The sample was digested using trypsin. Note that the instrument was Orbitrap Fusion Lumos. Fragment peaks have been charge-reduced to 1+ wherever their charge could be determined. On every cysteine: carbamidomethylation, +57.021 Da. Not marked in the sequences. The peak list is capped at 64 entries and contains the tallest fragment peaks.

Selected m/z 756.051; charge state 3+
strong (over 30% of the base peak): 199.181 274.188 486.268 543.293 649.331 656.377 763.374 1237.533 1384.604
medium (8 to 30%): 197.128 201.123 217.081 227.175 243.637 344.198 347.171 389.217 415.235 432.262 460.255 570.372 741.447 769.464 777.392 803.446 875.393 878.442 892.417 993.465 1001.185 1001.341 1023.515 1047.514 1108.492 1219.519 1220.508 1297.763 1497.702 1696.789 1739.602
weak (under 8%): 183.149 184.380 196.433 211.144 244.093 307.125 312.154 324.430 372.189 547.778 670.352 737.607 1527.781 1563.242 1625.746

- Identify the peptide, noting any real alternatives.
  ILPVFAQLFEDTENYPDVR
Confidence: 0.99
Not ruled out: none close

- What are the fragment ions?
  y2 274.19
y3 389.22
y4 486.27
y4^2 243.64
y5 649.33
y6 763.37
y7 892.42
y8 993.47
y9 1108.49
y10 1237.53
y11 1384.60
y13 1625.75
y14 1696.79
b2 227.18
b5 570.37
b7 769.46
y3-NH3 372.19
y7-NH3 875.39
y10-H2O 1219.52
y10-NH3 1220.51
a2 199.18
internal LP-CO 183.15
internal PV 197.13
internal LP 211.14
internal DT 217.08
internal EN 244.09
internal PDV 312.15
internal PVF 344.20
internal FAQ 347.17
internal PVFA 415.24
internal FAQL 460.26
internal PVFAQ 543.29
internal PVFAQL 656.38

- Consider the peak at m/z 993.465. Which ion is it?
  m/z 993.465, ion y8, the last 8 residues (TENYPDVR), charge 1+.

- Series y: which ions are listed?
  y2, y3, y4, y5, y6, y7, y8, y9, y10, y11, y13 and y14.

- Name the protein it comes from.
  DNA mismatch repair protein HSM3 (HSM3, P38348), residues 263 to 281.